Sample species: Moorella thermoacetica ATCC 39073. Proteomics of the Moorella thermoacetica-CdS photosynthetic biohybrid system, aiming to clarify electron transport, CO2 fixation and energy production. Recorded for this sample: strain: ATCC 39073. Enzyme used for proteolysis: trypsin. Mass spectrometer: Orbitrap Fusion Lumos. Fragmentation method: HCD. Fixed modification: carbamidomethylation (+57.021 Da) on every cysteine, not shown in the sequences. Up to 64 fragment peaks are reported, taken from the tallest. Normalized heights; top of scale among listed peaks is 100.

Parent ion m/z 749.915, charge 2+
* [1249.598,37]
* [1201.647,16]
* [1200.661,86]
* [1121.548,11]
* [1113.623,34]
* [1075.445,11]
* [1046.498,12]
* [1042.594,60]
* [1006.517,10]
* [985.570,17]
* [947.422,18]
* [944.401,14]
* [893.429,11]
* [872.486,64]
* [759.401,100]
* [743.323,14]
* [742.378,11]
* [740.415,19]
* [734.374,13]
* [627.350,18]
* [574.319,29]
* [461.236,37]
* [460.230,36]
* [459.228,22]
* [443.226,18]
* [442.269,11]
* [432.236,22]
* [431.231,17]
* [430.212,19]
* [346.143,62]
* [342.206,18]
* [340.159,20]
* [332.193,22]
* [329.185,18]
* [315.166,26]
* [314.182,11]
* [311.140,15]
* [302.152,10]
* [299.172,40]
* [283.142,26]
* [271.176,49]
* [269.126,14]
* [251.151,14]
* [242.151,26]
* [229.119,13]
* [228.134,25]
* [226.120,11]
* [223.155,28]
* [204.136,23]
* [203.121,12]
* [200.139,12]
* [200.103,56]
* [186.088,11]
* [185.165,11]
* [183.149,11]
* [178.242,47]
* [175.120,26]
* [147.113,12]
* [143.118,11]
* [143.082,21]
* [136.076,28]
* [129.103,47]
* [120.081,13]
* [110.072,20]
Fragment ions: 129.103 y1-H2O+ | 143.082 b2+ | 147.113 y1+ | 186.088 int GQ | 200.103 b3+ | 204.136 y2+ | 228.134 int AGV | 242.151 int QI | 271.176 a4+ | 299.172 b4+ | 314.182 y3-H2O+ | 315.166 y3-NH3+ | 329.185 int SAGL | 332.193 y3+ | 443.226 y4-H2O+ | 461.236 y4+ | 574.319 y5+ | 627.350 b8+ | 742.378 y7-NH3+ | 759.401 y7+ | 872.486 y8+ | 985.570 y9+ | 1042.594 y10+ | 1113.623 y11+ | 1200.661 y12+
Peptide: AAGVSAGLIGQIEQGK
Est. probability: 99%
Molecular formula: C64H111N19O22
Theoretical neutral mass: 1497.8151 Da
Matched intensity: 54%
Precursor neutral mass: 1497.815 Da
Order taken from the database: G10-Q11
Further peaks fit a co-eluting peptide: HIQDIWASTSWR, 2+, precursor 750.37. Ions: 175.120 y1+ | 251.151 b2+ | 893.429 y7+ | 1006.517 y8+ | 1121.548 y9+ | 1249.598 y10+